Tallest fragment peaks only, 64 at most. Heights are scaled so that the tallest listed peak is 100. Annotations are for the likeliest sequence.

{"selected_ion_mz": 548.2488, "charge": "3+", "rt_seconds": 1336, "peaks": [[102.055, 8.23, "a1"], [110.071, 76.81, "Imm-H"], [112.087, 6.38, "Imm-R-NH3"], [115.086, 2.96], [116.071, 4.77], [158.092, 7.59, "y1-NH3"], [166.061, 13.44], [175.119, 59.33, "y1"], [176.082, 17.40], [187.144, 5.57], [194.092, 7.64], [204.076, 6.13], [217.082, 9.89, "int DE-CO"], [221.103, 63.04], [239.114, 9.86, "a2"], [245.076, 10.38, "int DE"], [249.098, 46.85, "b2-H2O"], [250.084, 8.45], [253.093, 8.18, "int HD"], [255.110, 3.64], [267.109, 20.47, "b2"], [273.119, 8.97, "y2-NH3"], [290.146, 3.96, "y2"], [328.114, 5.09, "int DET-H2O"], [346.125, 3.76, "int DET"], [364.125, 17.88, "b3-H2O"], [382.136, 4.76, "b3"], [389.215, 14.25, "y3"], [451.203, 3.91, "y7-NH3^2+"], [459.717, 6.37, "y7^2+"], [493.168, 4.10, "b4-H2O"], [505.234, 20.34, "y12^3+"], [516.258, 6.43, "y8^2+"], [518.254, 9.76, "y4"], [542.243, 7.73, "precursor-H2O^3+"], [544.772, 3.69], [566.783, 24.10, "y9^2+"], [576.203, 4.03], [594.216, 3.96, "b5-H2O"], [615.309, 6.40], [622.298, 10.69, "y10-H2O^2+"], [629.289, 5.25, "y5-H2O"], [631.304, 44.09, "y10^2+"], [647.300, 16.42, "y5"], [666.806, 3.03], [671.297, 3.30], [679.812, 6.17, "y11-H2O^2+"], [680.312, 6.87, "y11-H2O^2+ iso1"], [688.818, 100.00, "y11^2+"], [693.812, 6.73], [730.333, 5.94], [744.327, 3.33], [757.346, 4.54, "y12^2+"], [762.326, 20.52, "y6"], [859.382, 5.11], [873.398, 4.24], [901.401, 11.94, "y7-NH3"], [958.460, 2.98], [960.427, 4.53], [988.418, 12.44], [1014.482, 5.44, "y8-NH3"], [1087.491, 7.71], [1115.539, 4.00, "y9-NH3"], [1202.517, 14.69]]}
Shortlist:
1. EHDETLRDEEVDR	secure, 99%
Modifications: none
Elemental formula: C65H103N21O29
Explained intensity: 74%
Backbone bonds with an ion: 12 of 12
Precursor neutral mass: 1641.725 Da

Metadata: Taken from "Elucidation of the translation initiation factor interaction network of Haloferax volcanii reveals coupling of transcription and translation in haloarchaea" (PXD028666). Taxon: Haloferax volcanii. Recorded for this sample: material: cytoplasmic extract, nickel affinity eluate; extract: His6-tag co-affinity isolation, tryptic digest. Enzyme: trypsin. The instrument in this experiment was LTQ Orbitrap Velos; ions were fragmented by HCD.